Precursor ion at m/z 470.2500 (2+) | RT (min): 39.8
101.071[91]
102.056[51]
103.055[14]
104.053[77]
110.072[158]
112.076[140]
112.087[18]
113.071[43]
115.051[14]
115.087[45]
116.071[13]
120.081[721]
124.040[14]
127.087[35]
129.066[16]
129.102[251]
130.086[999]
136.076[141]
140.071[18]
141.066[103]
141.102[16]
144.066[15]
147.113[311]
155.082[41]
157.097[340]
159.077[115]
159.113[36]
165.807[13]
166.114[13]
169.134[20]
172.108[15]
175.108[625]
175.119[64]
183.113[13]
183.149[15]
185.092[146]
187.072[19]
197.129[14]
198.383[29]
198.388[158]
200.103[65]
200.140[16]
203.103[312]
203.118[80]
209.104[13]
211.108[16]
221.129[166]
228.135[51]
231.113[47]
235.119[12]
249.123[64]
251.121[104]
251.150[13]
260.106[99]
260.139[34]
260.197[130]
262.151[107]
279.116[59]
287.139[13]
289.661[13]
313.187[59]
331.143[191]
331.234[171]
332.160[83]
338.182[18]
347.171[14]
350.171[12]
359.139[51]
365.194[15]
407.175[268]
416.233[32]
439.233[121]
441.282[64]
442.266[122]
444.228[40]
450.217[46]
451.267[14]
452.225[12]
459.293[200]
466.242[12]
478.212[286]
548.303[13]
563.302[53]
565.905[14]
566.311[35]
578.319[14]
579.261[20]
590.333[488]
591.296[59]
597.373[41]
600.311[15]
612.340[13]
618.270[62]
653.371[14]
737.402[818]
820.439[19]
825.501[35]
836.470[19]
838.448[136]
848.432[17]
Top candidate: TTFMQAIK
Assignment confidence: 90%
Mods: none; Monoisotopic mass: 938.4895 Da; Cleavages seen: 7 of 7; Species: Homo sapiens; Order not fixed by the main ion series: none
Interpreted peaks:
imm Q 101.07
imm M 104.05
imm F 120.08
y(1)-18 129.10
y(1)-17 130.09
y(1) 147.11
int QA-28 172.11
a(2) 175.11
b(2)-18 185.09
int QA 200.10
b(2) 203.10
int TF-28 221.13
int TF-18 231.11
int TF 249.12
int FM-28 251.12
int MQ 260.11
y(2) 260.20
int FM 279.12
int QAI 313.19
int MQA 331.14
y(3) 331.23
b(3)-18 332.16
b(3) 350.17
int FMQ 407.18
y(4)-18 441.28
y(4)-17 442.27
int MQAI 444.23
y(4) 459.29
int FMQA 478.21
y(5) 590.33
y(6) 737.40
y(7)-18 820.44
y(7) 838.45

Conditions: The sample derives from Homo sapiens. Recorded for this sample: strain: HEK293; material: cells; fraction: 05. The proteins had been digested by trypsin. Peptides were fragmented with HCD.